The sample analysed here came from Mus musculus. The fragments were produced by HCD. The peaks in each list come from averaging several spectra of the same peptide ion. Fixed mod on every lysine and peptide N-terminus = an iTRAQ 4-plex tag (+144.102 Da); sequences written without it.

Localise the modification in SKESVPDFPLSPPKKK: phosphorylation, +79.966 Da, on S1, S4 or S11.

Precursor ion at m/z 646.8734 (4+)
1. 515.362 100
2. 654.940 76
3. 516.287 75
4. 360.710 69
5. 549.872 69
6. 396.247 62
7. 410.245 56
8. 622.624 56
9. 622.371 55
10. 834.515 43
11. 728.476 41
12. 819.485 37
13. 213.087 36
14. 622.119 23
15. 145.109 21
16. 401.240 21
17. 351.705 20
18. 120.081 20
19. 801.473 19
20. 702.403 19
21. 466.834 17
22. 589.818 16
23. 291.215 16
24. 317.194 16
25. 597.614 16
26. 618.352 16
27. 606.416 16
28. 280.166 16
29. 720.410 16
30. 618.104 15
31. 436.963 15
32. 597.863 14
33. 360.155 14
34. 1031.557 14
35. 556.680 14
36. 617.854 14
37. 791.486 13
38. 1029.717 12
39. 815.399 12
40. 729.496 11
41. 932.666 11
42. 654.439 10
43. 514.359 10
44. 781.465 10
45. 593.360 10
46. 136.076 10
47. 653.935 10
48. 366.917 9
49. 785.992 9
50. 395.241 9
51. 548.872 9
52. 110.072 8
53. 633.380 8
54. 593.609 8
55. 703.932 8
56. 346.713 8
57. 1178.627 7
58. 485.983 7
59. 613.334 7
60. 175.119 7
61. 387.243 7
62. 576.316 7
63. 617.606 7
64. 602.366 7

Ion evidence (b4^2 at 360.710, b5^2 at 410.245 and b7^2 at 516.287) fits S11, not S4. The fragment evidence, b4^2 at 360.710, b5^2 at 410.245 and b7^2 at 516.287, agrees with S11 but not with S1. Localized to S11: SKESVPDFPLS[Phospho]PPKKK.

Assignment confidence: very high
Peaks accounted for: y1 291.215, y4 932.666, y4^2 466.834, y5 1029.717, y5^2 515.362, y8^2 703.932, y12^3 622.371, b3 633.380, b3^2 317.194, b4 720.410, b4^2 360.710, b5 819.485, b5^2 410.245, b7 1031.557, b7^2 516.287, b8 1178.627, b8^2 589.818, y6-H3PO4^2 549.872, y7-H3PO4^2 606.416, y8-H3PO4^2 654.940, y9-H3PO4^2 728.476, y10-H3PO4^2 785.992, y11-H3PO4^2 834.515, b4-H2O 702.403, b4-H2O^2 351.705, b5-H2O 801.473, b5-H2O^2 401.240, a5 791.486, internal-PD 213.087, internal-PDF 360.155, Imm-F 120.081, cleaved tag 145.109